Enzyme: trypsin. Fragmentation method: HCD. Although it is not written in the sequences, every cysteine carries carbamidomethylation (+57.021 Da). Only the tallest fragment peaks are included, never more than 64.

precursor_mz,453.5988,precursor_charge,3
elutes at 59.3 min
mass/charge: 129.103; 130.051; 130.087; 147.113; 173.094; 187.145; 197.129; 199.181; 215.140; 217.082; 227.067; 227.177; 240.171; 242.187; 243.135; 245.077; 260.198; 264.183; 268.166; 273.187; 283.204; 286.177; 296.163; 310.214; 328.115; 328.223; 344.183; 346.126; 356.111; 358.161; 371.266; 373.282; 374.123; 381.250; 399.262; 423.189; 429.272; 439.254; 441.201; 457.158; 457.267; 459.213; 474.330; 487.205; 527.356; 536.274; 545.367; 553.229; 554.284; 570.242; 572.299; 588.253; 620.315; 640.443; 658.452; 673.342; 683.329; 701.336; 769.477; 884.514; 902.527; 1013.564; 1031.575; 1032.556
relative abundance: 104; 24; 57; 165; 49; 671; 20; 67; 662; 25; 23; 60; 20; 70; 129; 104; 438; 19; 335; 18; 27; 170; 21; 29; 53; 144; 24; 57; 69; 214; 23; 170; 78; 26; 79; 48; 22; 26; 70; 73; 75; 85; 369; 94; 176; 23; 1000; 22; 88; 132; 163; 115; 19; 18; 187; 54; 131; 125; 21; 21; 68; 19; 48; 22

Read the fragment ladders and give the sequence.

Precursor (3+) at m/z 453.5988: neutral mass 1357.775 Da.

The y-ion series, read from the C-terminus, with a start of 19.018 (water plus a proton):
y1 147.113: +128.095 = K
y2 260.198: +113.085 = L/I
y3 373.282: +113.084 = L/I
y4 474.330: +101.048 = T
y5 545.367: +71.037 = A
y6 658.452: +113.085 = L/I
y8 902.527: +244.075 = a gap (could be D + E, or M(+15.99) + P, in either order)
The whole peptide (MH+) lies 456.25 above the last y ion, matching a gap, not read here

Reading the b ions from the N-terminus, with a proton (1.007) as the start:
b2 215.140: +214.133 = a gap (could be L/I + T, in either order)
b3 328.223: +113.083 = L/I
b4 457.267: +129.044 = E
b5 572.299: +115.032 = D
b6 701.336: +129.037 = E

Partial sequence: <gap 214.133>LEDELATLLK. L = Leu or Ile.

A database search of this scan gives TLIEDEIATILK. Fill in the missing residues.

TL accounts for the 214.133 gap (calc. 214.132).
Total: 1357.770 Da calculated, 1357.775 Da from the precursor.

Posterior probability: 99%
What each peak is:
y5	545.37
y3++	187.15
b2	215.14
y2	260.20
y4	474.33
internal IAT-H2O	268.17
internal IED	358.16
y6	658.45
y5-H2O	527.36
internal IAT	286.18
y3	373.28
y1	147.11
b5	572.30
b3	328.22
b6-H2O	683.33
internal IE	243.14
b6	701.34
internal ED	245.08
y1-H2O	129.10
internal IEDE	487.21
b5-H2O	554.28
internal IATI	399.26
internal EDE	374.12
b4	457.27
y2-H2O	242.19
internal EDE-H2O	356.11
y8	902.53
internal LI-CO	199.18
internal LI	227.18
y1-NH3	130.09
a6	673.34
internal AT	173.09
b3-H2O	310.21
b4-H2O	439.25
internal ED-CO	217.08
internal ED-H2O	227.07
a4	429.27
y8-H2O	884.51
y7-H2O	769.48
b2-H2O	197.13
y9-H2O	1013.56
y5-H2O++	264.18
y6-H2O	640.44
y5++	273.19